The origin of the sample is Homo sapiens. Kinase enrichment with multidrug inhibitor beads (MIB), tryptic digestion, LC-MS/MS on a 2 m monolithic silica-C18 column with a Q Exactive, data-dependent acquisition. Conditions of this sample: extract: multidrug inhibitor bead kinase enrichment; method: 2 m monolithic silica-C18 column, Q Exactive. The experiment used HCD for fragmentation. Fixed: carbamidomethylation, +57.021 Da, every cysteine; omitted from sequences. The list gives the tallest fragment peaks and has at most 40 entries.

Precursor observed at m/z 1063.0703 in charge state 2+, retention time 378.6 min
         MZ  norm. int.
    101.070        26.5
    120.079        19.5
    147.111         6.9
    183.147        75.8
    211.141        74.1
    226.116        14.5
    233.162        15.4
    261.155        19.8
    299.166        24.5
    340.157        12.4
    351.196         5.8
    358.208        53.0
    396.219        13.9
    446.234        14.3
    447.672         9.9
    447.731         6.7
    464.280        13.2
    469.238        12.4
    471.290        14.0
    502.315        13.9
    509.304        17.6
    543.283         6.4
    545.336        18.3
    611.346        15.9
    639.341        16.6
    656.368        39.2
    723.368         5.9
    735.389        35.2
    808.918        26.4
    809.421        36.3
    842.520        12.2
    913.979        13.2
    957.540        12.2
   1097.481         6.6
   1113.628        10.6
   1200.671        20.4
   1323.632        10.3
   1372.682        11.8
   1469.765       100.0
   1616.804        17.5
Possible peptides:
#1 LGQPIFPGDSGVDQLVEIIK (0.90)
Bonds covered: 10 of 19; Stretches of unproven order: L1-Q3, P7-D9, G11-V12, Q14-V16, E17-I19
Peak assignments: y1 147.111, y4 502.315, y7 842.520, y8 957.540, y10 1113.628, y11 1200.671, y14 1469.765, y14(2+) 735.389, y15 1616.804, y15(2+) 808.918, y17(2+) 913.979, b3 299.166, b4 396.219, b5 509.304, b6 656.368, b6-17 639.341, int PIF 358.208, immonium Q 101.070, immonium F 120.079, y15(2+) iso1 809.421